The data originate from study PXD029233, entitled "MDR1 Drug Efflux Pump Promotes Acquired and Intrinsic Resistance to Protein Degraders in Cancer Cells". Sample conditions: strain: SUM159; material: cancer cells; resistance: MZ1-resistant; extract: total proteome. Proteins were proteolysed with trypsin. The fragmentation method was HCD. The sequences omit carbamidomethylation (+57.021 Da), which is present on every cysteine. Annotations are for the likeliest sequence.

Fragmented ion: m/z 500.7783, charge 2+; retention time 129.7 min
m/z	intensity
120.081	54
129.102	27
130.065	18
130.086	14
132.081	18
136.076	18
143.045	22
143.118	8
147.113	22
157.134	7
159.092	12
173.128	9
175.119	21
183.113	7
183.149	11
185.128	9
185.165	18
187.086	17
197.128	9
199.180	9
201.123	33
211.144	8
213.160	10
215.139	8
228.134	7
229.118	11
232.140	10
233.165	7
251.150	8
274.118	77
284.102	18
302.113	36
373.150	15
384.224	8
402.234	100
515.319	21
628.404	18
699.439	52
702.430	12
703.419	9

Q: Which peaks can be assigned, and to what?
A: 129.102 -> y1-H2O+, 130.086 -> y1-NH3+, 147.113 -> y1+, 157.134 -> internal-AL-CO, 159.092 -> imm(W), 183.149 -> internal-LP-CO, 185.128 -> internal-AL, 211.144 -> internal-LP, 274.118 -> a2+, 284.102 -> b2-H2O+, 302.113 -> b2+, 373.150 -> b3+, 384.224 -> y4-H2O+, 402.234 -> y4+, 515.319 -> y5+, 628.404 -> y6+, 699.439 -> y7+

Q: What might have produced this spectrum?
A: DWALLPGTK
Probability: 0.99

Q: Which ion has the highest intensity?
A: It is y4+ at m/z 402.234: the last 4 residues (PGTK), charge 1+.